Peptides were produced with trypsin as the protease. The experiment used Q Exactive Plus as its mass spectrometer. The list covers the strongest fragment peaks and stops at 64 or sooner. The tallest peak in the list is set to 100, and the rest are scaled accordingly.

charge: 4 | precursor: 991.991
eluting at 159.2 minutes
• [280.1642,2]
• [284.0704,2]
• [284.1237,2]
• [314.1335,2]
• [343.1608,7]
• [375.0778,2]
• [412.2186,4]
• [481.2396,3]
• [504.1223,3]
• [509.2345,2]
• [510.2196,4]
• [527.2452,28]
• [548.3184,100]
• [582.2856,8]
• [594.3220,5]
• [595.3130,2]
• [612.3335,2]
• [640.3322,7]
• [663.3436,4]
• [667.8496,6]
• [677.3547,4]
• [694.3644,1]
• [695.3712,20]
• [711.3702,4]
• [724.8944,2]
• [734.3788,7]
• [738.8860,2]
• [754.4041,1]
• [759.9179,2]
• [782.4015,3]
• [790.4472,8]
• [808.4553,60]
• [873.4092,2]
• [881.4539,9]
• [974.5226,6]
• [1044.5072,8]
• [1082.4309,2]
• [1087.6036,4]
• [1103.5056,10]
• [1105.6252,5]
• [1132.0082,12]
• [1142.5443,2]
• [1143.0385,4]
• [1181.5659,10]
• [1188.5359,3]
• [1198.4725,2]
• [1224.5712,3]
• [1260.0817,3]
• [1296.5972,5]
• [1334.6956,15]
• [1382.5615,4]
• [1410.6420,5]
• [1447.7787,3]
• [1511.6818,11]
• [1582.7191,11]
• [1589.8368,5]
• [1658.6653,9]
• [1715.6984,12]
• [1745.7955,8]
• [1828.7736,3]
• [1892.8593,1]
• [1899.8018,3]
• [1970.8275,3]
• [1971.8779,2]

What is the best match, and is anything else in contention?
TITHELLPSINDIAAIGPESFYATNDHYFADPYLR, almost certain, 99%

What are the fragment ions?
[(284.1237, "int GPE"), (314.1335, "int PES"), (343.1608, "int IND"), (412.2186, "int PSIN"), (481.2396, "int ITHE"), (527.2452, "int PSIND"), (548.3184, "y(4)"), (582.2856, "b(5)"), (640.3322, "int PSINDI"), (663.3436, "y(5)"), (667.8496, "b(12) 2+"), (677.3547, "b(6)-H2O"), (695.3712, "b(6)"), (734.3788, "y(6)"), (759.9179, "b(14) 2+"), (790.4472, "b(7)-H2O"), (808.4553, "b(7)"), (873.4092, "y(14) 2+"), (881.4539, "y(7)"), (974.5226, "b(9)-H2O"), (1044.5072, "y(8)"), (1087.6036, "b(10)-H2O"), (1103.5056, "y(18) 2+"), (1105.6252, "b(10)"), (1132.0082, "y(19) 2+"), (1181.5659, "y(9)"), (1188.5359, "y(20) 2+"), (1296.5972, "y(10)"), (1334.6956, "b(12)"), (1410.6420, "y(11)"), (1447.7787, "b(13)"), (1511.6818, "y(12)"), (1582.7191, "y(13)"), (1589.8368, "b(15)"), (1745.7955, "y(14)"), (1892.8593, "y(15)")]

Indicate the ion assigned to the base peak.
That peak, m/z 548.3184, is y(4): the last 4 residues (PYLR), charge 1+.

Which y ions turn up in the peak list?
y4, y5, y6, y7, y8, y9, y10, y11, y12, y13, y14, y15, y18, y19 and y20.

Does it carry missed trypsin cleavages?
No, none.

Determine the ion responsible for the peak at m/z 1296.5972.
m/z 1296.5972 corresponds to y(10), i.e. the last 10 residues (DHYFADPYLR), charge 1+.